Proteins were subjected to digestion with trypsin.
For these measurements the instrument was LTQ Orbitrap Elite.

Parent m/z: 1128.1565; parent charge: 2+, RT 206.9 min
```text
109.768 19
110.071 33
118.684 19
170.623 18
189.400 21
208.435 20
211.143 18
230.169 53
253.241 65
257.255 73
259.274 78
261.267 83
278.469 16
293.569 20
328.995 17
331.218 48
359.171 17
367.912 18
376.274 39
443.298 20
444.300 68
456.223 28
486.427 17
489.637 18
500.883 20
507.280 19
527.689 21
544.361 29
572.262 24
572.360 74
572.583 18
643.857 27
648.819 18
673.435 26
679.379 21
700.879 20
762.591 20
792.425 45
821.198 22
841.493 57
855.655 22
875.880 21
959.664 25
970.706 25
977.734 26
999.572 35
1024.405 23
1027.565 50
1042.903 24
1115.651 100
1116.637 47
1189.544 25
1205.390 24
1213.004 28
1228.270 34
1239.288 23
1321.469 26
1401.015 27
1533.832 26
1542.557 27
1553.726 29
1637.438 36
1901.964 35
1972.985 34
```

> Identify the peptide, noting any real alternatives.
[+229.1629]-TLQPTAWIPLIDATEK[+229.1629] (99%)

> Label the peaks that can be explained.
* 376.274 = y1
* 792.425 = y5
* 1115.651 = y8
* 331.218 = b1
* 444.300 = b2
* 572.360 = b3
* 841.493 = b6
* 1027.565 = b7
* 544.361 = a3
* 999.572 = a7
* 359.171 = internal TAW
* 456.223 = internal PTAW
* 230.169 = cleaved tag

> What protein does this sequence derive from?
Uncharacterized protein (MGAL_10B063965, A0A8B6E9W8), residues 177 to 192.

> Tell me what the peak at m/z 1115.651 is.
m/z 1115.651 represents y8, namely the last 8 residues (PLIDATEK), charge 1+.